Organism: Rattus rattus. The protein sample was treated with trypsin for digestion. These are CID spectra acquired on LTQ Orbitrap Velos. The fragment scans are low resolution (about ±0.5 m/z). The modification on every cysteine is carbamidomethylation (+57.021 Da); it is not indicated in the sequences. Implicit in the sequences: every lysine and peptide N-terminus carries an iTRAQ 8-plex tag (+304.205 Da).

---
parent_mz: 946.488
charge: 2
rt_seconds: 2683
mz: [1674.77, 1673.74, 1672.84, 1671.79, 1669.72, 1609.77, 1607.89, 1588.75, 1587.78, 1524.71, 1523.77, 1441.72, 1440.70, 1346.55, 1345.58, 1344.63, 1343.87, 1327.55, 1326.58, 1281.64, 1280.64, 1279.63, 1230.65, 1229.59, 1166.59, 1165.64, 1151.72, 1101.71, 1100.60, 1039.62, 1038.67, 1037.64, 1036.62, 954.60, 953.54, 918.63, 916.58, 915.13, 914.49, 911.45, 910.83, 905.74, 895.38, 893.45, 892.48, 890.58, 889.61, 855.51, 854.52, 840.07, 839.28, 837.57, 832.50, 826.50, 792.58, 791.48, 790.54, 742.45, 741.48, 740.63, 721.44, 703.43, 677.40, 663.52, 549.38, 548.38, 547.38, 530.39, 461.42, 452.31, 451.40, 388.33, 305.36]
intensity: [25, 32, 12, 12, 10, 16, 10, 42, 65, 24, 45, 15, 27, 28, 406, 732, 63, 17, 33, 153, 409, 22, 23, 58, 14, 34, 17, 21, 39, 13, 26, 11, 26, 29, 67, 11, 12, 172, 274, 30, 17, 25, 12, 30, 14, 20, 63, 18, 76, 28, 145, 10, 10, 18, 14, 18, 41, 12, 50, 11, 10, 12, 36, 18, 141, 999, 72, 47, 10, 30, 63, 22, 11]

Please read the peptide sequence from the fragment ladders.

The precursor appears at m/z 946.488 with charge 2+; its neutral mass is 1890.961 Da.

We read the y series from the C-terminus, starting from water plus a proton (19.018):
y1 451.40: +432.38 = K(+304.21)
y2 548.38: +96.98 = P
y(n) 1038.67: +490.29 = an unresolved gap
y(n) 1280.64: +241.97 = tentatively E + L/I, or N + Q, order unknown
y(n) 1440.70: +160.06 = C(+57.02)
Last y ion to whole peptide (MH+): 451.27 = a mass that would fit F, or M(+15.99), after taking off the terminal +304.21

The b-ion series, read from the N-terminus, with a start of 1.007 (one proton):
b1 452.31: +451.30 = a mass that would fit F, or M(+15.99), after taking off the terminal +304.21
b3 741.48: +289.17 = tentatively C(+57.02) + E, order unknown
b4 854.52: +113.04 = L/I
b5 953.54: +99.02 = V
b6 1100.60: +147.06 = F
b7 1229.59: +128.99 = E
b8 1344.63: +115.04 = D
MH+ less water exceeds the last b ion by 529.33, corresponding to tentatively K(+304.21) + P, order unknown

Between the cleavages of b 741.48 and y 1280.64, by the precursor mass: 129.14 = E

What the steps support is <gap 451.30>CELVFEDPK; they leave the rest open. Each L may be isoleucine.

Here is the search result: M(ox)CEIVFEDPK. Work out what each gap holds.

Gap 451.30 -> (itraq8)-M(ox) (451.241)
The peptide's calculated mass is 1890.968 Da.

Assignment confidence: confident
Marked peaks: 451.40 -> y1, 452.31 -> b1, 530.39 -> y2-H2O, 548.38 -> y2, 549.38 -> y2 M+1, 741.48 -> b3, 742.45 -> b3 M+1, 854.52 -> b4, 855.51 -> b4 M+1, 953.54 -> b5, 954.60 -> b5 M+1, 1038.67 -> y6, 1039.62 -> y6 M+1, 1100.60 -> b6, 1101.71 -> b6 M+1, 1229.59 -> b7, 1230.65 -> b7 M+1, 1280.64 -> y8, 1281.64 -> y8 M+1, 1326.58 -> b8-H2O, 1327.55 -> b8-H2O M+1, 1344.63 -> b8, 1345.58 -> b8 M+1, 1440.70 -> y9